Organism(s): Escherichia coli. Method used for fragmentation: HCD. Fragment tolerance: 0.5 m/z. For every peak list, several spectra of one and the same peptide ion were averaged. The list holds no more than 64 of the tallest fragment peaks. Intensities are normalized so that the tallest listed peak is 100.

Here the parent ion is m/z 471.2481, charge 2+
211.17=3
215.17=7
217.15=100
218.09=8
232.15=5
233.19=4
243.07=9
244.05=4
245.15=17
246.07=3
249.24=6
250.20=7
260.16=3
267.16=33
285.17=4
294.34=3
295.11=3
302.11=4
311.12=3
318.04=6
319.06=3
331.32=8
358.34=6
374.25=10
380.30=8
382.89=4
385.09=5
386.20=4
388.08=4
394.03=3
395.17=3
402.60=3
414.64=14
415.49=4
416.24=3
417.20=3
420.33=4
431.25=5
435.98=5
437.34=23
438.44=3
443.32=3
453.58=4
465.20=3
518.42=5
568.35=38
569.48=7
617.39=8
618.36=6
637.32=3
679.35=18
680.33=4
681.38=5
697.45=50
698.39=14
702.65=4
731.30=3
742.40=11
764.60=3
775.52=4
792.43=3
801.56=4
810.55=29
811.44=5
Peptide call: MLEMGL[Label:13C(6)]NK (0.99)
PTMs: a heavy SILAC label on L6 | Bond coverage: 6 of 7 | Taxon: Escherichia coli
Assigned peaks: 380.30 -> y3, 437.34 -> y4, 568.35 -> y5, 697.45 -> y6, 810.55 -> y7, 245.15 -> b2, 374.25 -> b3, 681.38 -> b6, 420.33 -> y4-17, 679.35 -> y6-18, 217.15 -> a2, 438.44 -> y4 isotope, 569.48 -> y5 isotope, 698.39 -> y6 isotope, 811.44 -> y7 isotope